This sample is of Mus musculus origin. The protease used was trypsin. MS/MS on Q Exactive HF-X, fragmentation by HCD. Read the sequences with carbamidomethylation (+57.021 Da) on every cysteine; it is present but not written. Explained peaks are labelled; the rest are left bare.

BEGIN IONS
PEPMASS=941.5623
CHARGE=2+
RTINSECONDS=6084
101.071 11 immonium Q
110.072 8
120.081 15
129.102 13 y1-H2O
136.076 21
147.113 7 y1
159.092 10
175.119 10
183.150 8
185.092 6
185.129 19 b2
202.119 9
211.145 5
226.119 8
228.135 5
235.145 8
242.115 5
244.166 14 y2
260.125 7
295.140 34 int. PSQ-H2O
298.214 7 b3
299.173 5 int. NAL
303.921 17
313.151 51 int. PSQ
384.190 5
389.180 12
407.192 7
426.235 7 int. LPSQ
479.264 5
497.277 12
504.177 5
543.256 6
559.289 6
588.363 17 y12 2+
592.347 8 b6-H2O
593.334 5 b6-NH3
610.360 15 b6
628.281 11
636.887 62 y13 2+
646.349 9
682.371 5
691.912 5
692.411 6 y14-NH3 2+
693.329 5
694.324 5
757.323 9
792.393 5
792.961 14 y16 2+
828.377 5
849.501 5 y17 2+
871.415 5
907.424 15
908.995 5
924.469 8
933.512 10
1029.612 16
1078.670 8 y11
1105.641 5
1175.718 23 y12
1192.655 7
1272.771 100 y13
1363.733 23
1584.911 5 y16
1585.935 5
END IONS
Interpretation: ALLPSQPPPVAVNALGLPK
Confidence in the match: fairly high
Mods: none
Elemental formula: C88H148N22O23
Monoisotopic mass: 1881.1088 Da
Explained intensity: 55%
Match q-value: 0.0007
Taxon: Mus musculus